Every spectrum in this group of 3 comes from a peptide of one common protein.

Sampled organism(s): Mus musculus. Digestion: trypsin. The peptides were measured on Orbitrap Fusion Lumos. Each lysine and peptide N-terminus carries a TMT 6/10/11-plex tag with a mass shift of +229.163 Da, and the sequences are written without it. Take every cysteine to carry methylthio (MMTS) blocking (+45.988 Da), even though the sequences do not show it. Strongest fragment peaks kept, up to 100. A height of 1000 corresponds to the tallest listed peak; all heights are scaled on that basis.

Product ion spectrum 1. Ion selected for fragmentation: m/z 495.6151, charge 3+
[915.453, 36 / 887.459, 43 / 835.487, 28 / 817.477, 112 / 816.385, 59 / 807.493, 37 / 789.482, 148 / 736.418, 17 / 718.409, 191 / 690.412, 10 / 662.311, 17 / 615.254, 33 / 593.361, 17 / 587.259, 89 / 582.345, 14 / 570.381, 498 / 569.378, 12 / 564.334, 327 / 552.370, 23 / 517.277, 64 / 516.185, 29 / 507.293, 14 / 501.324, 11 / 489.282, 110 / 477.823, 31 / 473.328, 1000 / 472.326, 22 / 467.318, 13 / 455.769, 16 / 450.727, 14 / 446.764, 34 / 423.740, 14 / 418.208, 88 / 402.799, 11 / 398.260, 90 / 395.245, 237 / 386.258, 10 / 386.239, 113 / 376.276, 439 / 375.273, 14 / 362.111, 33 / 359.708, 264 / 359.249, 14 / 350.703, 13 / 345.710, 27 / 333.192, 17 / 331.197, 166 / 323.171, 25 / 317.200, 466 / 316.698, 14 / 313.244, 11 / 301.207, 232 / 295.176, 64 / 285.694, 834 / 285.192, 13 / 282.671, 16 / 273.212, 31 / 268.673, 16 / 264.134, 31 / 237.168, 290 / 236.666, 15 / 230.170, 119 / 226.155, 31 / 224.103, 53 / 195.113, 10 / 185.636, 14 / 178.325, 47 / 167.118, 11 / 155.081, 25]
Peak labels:
155.081  int. PG
167.118  int. PP-CO
195.113  int. PP
230.170  cleaved tag
237.168  y2++
273.212  a1
285.694  y3++
301.207  b1
359.249  y1-NH3
362.111  int. PPS(ph)
376.276  y1
398.260  b2
467.318  a3
473.328  y2
516.185  int. PPS(ph)PG
552.370  y3-H2O
564.334  b4-H3PO4
570.381  y3
615.254  int. PPS(ph)PGV
662.311  b4
718.409  b6-H3PO4
816.385  b6
817.477  b7-H3PO4
887.459  a7
915.453  b7
Sequence: APPS(ph)PGVPPK, secure, 99%

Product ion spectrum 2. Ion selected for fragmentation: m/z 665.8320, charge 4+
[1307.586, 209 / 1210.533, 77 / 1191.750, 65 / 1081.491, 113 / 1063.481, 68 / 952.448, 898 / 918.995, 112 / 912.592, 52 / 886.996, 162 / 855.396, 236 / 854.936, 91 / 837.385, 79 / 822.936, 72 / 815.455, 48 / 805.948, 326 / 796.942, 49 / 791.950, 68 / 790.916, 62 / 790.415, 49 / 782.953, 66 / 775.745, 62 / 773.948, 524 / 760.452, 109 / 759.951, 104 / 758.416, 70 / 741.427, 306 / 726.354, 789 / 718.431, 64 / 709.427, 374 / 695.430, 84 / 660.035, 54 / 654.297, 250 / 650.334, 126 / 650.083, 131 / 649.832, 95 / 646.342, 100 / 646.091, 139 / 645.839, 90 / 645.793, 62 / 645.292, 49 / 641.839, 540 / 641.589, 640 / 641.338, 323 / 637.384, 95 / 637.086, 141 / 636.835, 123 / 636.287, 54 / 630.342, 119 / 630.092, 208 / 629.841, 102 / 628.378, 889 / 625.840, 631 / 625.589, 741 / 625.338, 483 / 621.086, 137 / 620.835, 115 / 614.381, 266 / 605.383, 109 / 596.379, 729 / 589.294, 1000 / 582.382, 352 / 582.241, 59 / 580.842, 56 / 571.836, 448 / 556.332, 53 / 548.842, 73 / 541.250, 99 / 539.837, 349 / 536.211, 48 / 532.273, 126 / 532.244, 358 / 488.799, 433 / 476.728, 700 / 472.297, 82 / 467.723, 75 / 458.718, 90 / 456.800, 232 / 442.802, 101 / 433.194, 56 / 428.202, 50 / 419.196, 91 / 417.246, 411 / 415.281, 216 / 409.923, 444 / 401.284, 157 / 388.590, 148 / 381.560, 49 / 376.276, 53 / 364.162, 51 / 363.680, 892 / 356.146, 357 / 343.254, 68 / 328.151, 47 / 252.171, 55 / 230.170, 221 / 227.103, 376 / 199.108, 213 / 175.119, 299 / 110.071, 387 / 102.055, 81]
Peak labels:
102.055  imm. E
110.071  imm. H
175.119  y1
199.108  int. PE-CO
227.103  int. PE
230.170  cleaved tag
343.254  b1
356.146  int. PEE
363.680  y6++
364.162  int. PEH
415.281  b3++
417.246  y3
419.196  y7-H2O++
428.202  y7++
467.723  y8-H2O++
472.297  b2
476.728  y8++
488.799  b4++
532.244  y9-H2O++
532.273  y4
536.211  int. PEHGD
541.250  y9++
571.836  b6-H3PO4++
582.241  int. PEEPE
589.294  y5
628.378  b7-H3PO4++
641.338  precursor-H3PO4++++
641.589  precursor-H3PO4++++ 13C
641.839  precursor-H3PO4++++ 13C2
645.292  y11-H2O++
645.793  y11-H2O++ 13C
649.832  precursor-CH4SO++++
650.083  precursor-CH4SO++++ 13C
650.334  precursor-CH4SO++++ 13C2
654.297  y11++
726.354  y6
741.427  b9-H3PO4++
790.415  b9++
790.916  b9++ 13C
805.948  b10-H3PO4++
837.385  y7-H2O
854.936  b10++
855.396  y7
912.592  b4-CH4SO
918.995  b12-H3PO4++
952.448  y8
1063.481  y9-H2O
1081.491  y9
1210.533  y10
1307.586  y11
Sequence: LEKM(ox)PS(ph)IPEEPEHGDLER, secure, 99%

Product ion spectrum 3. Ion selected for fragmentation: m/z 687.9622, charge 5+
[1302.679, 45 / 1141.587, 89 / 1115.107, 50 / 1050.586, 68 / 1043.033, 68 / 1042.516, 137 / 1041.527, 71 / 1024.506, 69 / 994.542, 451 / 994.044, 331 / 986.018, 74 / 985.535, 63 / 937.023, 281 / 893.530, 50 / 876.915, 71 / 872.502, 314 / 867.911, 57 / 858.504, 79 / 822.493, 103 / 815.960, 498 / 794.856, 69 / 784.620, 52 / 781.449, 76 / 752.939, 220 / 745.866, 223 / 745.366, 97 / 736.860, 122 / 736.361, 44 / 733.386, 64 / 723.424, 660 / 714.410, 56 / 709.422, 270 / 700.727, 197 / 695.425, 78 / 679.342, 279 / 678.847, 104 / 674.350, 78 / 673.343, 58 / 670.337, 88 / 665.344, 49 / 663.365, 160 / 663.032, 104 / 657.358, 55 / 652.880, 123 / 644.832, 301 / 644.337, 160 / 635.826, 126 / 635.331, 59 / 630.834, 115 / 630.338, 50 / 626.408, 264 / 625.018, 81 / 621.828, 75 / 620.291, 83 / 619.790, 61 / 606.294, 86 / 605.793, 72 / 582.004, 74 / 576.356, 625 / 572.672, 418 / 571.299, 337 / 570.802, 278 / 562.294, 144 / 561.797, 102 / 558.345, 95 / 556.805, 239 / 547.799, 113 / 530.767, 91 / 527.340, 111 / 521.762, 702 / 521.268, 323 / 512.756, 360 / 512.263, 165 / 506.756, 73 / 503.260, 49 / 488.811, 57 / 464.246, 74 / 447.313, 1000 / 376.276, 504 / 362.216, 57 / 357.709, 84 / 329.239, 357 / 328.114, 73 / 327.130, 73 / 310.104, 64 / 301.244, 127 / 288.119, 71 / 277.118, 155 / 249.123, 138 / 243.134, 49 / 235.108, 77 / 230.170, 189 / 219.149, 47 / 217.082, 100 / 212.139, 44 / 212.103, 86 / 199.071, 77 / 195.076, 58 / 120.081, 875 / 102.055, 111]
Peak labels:
102.055  imm. E
120.081  imm. F
199.071  int. ES-H2O
217.082  int. ES
230.170  cleaved tag
243.134  int. IE
249.123  int. FE-CO
277.118  int. FE
288.119  int. SEA
301.244  a1
329.239  b1
362.216  y4++
376.276  y1
447.313  y2
488.811  b7++
527.340  b3
558.345  y3-H2O
576.356  y3
626.408  b4
652.880  b11++
709.422  b12++
723.424  y4
733.386  y11++
752.939  b13++
781.449  b14++
815.960  b15-H3PO4++
822.493  y5
872.502  b16-H3PO4++
893.530  y6
937.023  b17-H3PO4++
986.018  b17++
994.044  b18-H3PO4++
994.542  b18-H3PO4++ 13C
1043.033  b18++
1050.586  b19-H3PO4++
1115.107  b20-H3PO4++
Sequence: VPTVPPRPGSSLSGS(ph)IENLESEAVFEAK, secure, 99%

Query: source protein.
Striated muscle-specific serine/threonine-protein kinase (Speg, Q62407).